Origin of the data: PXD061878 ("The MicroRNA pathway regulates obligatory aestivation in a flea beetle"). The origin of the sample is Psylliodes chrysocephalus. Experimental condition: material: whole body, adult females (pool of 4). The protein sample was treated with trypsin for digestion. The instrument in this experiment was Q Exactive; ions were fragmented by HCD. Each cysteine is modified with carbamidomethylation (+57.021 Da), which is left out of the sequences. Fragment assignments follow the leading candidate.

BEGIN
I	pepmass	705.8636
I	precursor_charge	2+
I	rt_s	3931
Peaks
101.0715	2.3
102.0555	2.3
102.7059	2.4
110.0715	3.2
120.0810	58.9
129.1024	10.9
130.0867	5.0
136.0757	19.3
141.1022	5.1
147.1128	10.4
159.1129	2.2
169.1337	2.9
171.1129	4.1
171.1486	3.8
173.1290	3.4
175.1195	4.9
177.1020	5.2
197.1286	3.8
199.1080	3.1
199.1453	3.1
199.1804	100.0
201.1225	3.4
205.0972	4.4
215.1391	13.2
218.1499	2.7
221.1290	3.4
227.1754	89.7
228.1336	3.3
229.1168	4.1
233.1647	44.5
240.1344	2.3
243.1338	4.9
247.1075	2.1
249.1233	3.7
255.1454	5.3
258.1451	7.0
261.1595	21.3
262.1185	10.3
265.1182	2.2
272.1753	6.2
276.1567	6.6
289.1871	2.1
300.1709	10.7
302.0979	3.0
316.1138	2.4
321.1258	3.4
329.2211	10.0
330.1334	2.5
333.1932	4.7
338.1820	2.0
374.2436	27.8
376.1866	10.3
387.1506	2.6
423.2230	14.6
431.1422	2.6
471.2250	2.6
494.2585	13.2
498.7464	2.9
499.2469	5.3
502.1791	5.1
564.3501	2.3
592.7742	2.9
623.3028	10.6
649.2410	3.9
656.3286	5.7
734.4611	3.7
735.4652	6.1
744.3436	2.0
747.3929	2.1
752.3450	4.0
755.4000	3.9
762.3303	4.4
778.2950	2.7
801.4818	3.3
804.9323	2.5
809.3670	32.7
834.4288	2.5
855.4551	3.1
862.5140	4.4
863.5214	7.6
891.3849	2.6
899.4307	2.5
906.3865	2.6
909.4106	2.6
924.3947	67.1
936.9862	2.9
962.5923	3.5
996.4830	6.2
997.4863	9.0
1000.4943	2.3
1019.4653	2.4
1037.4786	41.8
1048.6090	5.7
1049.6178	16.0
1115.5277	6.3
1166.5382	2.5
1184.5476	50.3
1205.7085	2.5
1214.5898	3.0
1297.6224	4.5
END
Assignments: 147.1128: y1 +K, 276.1567: y2 +E, 423.2230: y3 +F, 494.2585: y4 +A, 623.3028: y5 +E, 752.3450: y6 +E, 809.3670: y7 +G, 924.3947: y8 +D, 1037.4786: y9 +L, 1184.5476: y10 +F, 592.7742: y10 2+, 1297.6224: y11 +L, 227.1754: b2 +LL, 374.2436: b3 +F, 129.1024: y1-H2O, 130.0867: y1-NH3, 258.1451: y2-H2O, 906.3865: y8-H2O, 1019.4653: y9-H2O, 1166.5382: y10-H2O, 199.1804: a2, 201.1225: internal LD-CO, 229.1168: internal LD, 233.1647: internal LF-CO, 261.1595: internal LF, 302.0979: internal DGE, 316.1138: internal GEE, 376.1866: internal FLD, 387.1506: internal GEEA, 431.1422: internal DGEE, 102.0555: imm E, 120.0810: imm F
ID: LLFLDGEEAFEK
Probability correct: 99%
Modified residues: none; Molecular formula: C66H99N13O21; Precursor error: +3.4 ppm; Intensity explained: 68%; Bond coverage: 11 of 11; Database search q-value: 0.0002; Protein match: Glutaminyl-peptide cyclotransferase (PSYICH_LOCUS7866, A0A9P0GEV3); Position in protein: 172-183; Observed mass: 1409.713 Da; Order not shown by the fragments: none